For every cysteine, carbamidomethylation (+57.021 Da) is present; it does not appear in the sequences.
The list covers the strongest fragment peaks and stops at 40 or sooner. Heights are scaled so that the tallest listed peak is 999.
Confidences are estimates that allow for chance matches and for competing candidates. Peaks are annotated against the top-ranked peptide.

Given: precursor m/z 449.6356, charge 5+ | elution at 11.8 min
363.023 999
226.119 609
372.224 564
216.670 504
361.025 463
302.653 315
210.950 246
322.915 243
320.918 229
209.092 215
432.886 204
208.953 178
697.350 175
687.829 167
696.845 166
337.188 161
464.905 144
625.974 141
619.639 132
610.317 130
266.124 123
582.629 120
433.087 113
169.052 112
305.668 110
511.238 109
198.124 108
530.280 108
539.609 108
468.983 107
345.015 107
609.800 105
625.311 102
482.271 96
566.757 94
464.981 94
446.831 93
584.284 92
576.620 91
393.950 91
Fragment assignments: y3 at 372.224, y9²⁺ at 584.284, y11²⁺ at 696.845, y11³⁺ at 464.905, y15³⁺ at 625.311, b13³⁺ at 539.609, y4-H2O at 482.271, b2-NH3 at 226.119, b9-H2O²⁺ at 530.280, y11²⁺ 13C at 697.350
Call: NKKPQQQPQHHQHQQPQK (90%)
Molecular formula: C95H150N36O28
Protein match: FAR 17a AIG1 protein (EmuJ_001118000, A0A068YFS7)
Position in protein: 223-240
Protein's organism: Echinococcus multilocularis

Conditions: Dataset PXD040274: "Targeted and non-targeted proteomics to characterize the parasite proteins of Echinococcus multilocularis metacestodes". The sample is from Echinococcus multilocularis. enzyme=trypsin. Fragmentation by HCD.